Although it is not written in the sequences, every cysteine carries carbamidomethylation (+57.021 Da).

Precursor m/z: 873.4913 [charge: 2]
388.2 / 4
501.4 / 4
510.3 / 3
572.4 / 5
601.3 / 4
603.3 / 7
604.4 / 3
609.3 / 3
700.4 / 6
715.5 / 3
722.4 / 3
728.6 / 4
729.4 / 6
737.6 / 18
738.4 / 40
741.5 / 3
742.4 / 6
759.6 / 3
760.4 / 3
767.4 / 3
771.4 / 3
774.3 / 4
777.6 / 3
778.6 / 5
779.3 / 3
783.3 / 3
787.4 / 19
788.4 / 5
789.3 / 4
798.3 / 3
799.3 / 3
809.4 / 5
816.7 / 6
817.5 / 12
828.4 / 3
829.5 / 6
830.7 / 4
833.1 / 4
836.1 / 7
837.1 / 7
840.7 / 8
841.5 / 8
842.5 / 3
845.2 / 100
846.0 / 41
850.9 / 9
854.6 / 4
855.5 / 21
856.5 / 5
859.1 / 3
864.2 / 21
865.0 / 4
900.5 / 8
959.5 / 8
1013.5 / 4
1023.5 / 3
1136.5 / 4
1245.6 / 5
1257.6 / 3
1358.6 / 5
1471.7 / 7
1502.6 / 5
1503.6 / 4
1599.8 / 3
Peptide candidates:
#1 IVFEDELLSQALLGAK | 0.99
PTMs: none
Mass error: +4.0 ppm
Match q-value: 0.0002
Measured neutral mass: 1744.968 Da
Order taken from the database: I1-V2, F3-E4, D5-E6, G14-A15
Peak identities: 388.2 = y4, 501.4 = y5, 572.4 = y6, 700.4 = y7, 767.4 = y14++, 787.4 = y8, 788.4 = y8 isotope, 828.4 = b7-H2O, 864.2 = parent-H2O++, 900.5 = y9, 959.5 = b8, 1013.5 = y10, 1245.6 = b11, 1257.6 = y12, 1358.6 = b12, 1471.7 = b13, 1599.8 = b15

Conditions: Recorded for this sample: run type: standard; material: synthetic tryptic peptide pool. Instrument: Orbitrap Fusion ETD (fragmentation by CID). Fragment masses are of low resolution, good to about 0.5 m/z. These are synthetic peptides, not a digest.